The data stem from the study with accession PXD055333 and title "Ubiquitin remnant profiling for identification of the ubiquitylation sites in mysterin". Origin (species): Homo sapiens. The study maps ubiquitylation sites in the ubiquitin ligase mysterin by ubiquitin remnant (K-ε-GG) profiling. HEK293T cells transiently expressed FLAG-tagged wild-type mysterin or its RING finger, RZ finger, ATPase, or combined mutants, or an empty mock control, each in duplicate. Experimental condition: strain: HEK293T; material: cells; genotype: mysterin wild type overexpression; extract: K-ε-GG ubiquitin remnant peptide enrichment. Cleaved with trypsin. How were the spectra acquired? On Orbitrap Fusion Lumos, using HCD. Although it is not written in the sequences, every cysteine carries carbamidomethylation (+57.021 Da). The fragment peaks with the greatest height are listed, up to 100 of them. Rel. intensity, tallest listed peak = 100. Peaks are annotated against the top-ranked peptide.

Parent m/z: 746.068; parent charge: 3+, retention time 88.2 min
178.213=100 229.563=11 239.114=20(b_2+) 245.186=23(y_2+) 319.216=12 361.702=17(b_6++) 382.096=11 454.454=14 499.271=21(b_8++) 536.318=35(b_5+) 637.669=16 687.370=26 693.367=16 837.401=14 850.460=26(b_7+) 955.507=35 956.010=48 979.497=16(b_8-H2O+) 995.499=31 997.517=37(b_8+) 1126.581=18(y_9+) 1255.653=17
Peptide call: HTIALWQFLSAHK(+114.04)SEQLL
Confidence: 0.90
Modified residues: a diglycine remnant of ubiquitin on K13; Formula: C103H158N28O28; Calculated mass: 2235.1800 Da; Explained intensity: 38%; Bond coverage: 7 of 17; Protein match: E3 ubiquitin-protein ligase RNF213 (RNF213, Q63HN8); Protein's organism: Homo sapiens; Precursor neutral mass: 2235.182 Da; Cleavage: one end was not made by the enzyme; Order not shown by the fragments: H1-T2, I3-L5, S10-Q16